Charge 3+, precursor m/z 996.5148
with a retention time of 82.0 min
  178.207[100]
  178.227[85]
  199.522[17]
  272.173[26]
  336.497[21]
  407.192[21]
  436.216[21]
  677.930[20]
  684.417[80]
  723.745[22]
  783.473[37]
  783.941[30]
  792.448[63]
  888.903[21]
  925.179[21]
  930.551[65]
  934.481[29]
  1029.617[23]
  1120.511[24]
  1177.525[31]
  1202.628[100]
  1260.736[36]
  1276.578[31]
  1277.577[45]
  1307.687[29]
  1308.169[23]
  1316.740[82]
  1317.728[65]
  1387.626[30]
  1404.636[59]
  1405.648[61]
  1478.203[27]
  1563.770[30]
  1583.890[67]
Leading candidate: YGGPPPDSVYSGVQPGIGTEVFVGK(gg)IPR, probability 90%
Elemental formula: C136H207N35O41 | Monoisotopic mass: 2986.5189 Da | Precursor error: +1.2 ppm | Share of listed intensity explained: 54% | Cleavages seen: 10 of 27 | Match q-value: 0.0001 | Taxon: Homo sapiens | Observed mass: 2986.523 Da
Labelled peaks:
272.173  y2
407.192  internal-PPPD
684.417  y5
783.473  y6
783.941  y14-NH3²⁺
792.448  y14²⁺
930.551  y7
1029.617  y8
1120.511  b11
1177.525  b12
1276.578  b13
1277.577  b13 M+1
1316.740  y11
1387.626  b14-NH3
1404.636  b14
1405.648  b14 M+1
1583.890  y14

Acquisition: The sample was sourced from Homo sapiens. Experimental condition: strain: HEK293T; material: cells; genotype: mysterin RING finger and RZ finger mutant (H4014N/H4509A) overexpression; extract: K-ε-GG ubiquitin remnant peptide enrichment. Peptides were generated by digestion with trypsin. Instrument = Orbitrap Fusion Lumos; fragmentation = HCD.